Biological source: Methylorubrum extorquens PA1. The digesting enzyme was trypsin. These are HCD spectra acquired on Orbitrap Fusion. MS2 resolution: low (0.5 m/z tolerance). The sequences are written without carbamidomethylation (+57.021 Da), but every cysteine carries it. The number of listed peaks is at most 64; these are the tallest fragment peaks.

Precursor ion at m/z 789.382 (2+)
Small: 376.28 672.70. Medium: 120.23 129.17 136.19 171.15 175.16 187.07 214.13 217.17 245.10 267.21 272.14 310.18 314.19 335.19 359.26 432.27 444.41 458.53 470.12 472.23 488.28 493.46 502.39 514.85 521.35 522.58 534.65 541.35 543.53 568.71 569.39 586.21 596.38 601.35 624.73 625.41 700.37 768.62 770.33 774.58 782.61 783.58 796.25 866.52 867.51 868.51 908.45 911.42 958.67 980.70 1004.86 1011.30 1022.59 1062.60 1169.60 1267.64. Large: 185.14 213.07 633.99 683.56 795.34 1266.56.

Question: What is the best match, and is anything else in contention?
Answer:
1. IVVPFNINCGECR: confident, 99%

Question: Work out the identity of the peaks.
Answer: 120.23 (F immonium); 175.16 (y1); 185.14 (a2); 213.07 (b2); 335.19 (y2); 521.35 (y4); 633.99 (y10^2); 683.56 (y11^2); 783.58 (b7); 795.34 (y6); 796.25 (y6 isotope); 908.45 (y7); 1022.59 (y8); 1169.60 (y9); 1266.56 (y10); 1267.64 (y10 isotope)